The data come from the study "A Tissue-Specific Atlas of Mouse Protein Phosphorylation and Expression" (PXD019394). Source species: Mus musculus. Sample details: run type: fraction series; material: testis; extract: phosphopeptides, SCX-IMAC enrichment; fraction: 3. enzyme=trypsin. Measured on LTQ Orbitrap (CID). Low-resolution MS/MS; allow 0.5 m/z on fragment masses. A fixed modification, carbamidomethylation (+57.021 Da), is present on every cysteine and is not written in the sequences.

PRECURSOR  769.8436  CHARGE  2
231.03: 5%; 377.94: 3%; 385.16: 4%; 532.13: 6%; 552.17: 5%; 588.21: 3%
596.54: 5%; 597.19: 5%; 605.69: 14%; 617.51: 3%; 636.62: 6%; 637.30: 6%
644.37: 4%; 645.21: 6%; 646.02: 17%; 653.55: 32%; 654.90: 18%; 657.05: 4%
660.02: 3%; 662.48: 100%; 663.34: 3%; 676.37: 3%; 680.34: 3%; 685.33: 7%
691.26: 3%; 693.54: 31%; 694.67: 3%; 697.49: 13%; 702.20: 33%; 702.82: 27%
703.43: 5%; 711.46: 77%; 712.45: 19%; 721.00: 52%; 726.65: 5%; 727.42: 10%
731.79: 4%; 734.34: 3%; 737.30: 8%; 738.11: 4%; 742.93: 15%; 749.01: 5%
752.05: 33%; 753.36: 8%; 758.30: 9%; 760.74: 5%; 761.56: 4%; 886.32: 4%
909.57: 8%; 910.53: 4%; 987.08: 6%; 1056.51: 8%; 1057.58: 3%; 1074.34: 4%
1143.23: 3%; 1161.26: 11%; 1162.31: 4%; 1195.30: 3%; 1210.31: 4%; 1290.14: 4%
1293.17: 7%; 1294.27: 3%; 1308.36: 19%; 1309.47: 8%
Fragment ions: [(231.03, "y2 +LV"), (552.17, "y5 +SSF"), (653.55, "y6 +T"), (909.57, "y8 +KQ"), (758.30, "b6"), (886.32, "b7 +Q"), (1074.34, "b9 +TS"), (1161.26, "b10 +S"), (1308.36, "b11 +F"), (654.90, "b11^2"), (711.46, "b12^2 +L"), (385.16, "b4-98"), (532.13, "b5-98"), (605.69, "b11-98^2"), (662.48, "b12-98^2"), (721.00, "precursor-98^2"), (910.53, "y8 isotope"), (1162.31, "b10 isotope"), (1309.47, "b11 isotope")]
Possible identities:
1) S[Phospho]EGEFKQTSSFLV (99%)
Chemical formula: C65H100N15O26P
Theoretical neutral mass: 1537.6702 Da
Precursor mass error: +1.6 ppm
Matched intensity: 52%
Cleavages seen: 8 of 12
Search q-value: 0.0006
Protein match: Junctional adhesion molecule A (F11r, O88792)
Protein positions: 288-300
Measured neutral mass: 1537.673 Da
Stretches of unproven order: S1-F5